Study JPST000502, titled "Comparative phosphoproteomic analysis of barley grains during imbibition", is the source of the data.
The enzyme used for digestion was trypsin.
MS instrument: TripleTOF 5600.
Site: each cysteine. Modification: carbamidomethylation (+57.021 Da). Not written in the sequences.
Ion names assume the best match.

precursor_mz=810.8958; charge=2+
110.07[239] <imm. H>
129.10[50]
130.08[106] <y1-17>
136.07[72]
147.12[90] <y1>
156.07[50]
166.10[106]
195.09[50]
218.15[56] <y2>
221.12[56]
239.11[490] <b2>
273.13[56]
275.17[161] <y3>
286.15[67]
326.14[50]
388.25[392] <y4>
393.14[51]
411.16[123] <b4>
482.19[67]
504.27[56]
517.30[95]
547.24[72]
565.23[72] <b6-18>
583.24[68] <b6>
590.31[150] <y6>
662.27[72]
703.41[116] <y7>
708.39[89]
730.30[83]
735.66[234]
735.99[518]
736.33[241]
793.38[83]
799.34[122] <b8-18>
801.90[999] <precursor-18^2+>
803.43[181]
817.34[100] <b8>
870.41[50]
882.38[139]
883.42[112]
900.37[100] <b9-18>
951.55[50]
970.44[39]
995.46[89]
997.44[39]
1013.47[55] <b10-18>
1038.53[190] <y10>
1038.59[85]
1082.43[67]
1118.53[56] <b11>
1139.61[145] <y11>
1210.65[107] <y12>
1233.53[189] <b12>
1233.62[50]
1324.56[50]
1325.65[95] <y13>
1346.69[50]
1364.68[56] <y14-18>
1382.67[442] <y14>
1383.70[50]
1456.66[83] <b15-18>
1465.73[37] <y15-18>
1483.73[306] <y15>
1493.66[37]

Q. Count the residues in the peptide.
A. A total of 16 residues.

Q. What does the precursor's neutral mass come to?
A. 1619.777 Da = 2 × (m/z − 1.00728).

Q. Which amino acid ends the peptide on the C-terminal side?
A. That is lysine (K).

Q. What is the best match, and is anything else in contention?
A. HTGDATSFTISDLGAK
Assignment confidence: 0.99